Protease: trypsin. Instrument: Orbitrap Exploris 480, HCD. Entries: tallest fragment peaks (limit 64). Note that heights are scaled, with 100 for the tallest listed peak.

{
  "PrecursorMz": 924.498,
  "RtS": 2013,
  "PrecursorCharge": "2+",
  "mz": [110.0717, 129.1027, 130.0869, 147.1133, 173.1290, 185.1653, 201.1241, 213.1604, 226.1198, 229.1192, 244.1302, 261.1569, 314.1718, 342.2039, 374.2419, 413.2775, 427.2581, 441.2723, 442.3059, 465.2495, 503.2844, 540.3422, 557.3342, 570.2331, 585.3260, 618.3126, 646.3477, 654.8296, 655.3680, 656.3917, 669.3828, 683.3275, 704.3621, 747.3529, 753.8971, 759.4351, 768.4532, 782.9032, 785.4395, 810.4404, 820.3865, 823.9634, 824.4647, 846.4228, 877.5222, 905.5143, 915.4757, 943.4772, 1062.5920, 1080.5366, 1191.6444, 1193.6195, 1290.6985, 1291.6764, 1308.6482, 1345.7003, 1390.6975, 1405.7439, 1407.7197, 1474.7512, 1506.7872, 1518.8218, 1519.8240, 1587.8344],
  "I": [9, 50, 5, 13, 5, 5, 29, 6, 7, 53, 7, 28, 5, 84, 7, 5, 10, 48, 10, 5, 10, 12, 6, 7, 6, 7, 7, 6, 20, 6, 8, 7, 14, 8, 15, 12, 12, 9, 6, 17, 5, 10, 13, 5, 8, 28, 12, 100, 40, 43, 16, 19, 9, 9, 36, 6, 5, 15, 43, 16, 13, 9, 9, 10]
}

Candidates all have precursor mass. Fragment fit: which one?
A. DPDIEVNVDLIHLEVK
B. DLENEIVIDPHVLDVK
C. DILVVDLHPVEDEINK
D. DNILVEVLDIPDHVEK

(C)

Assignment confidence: 0.99
Marked peaks:
147.1133  y1
261.1569  y2
374.2419  y3
503.2844  y4
618.3126  y5
747.3529  y6
846.4228  y7
943.4772  y8
1080.5366  y9
1193.6195  y10
1308.6482  y11
654.8296  y11++
1407.7197  y12
704.3621  y12++
1506.7872  y13
753.8971  y13++
810.4404  y14++
229.1192  b2
342.2039  b3
441.2723  b4
540.3422  b5
655.3680  b6
768.4532  b7
905.5143  b8
1345.7003  b12
1474.7512  b13
1587.8344  b14
129.1027  y1-H2O
130.0869  y1-NH3
244.1302  y2-NH3
1390.6975  y12-NH3
201.1241  a2
413.2775  a4
877.5222  a8
185.1653  LV-CO internal
213.1604  LV internal
314.1718  VVD internal
427.2581  LVVD internal
465.2495  VDLH internal
683.3275  PVEDEI internal
110.0717  immonium H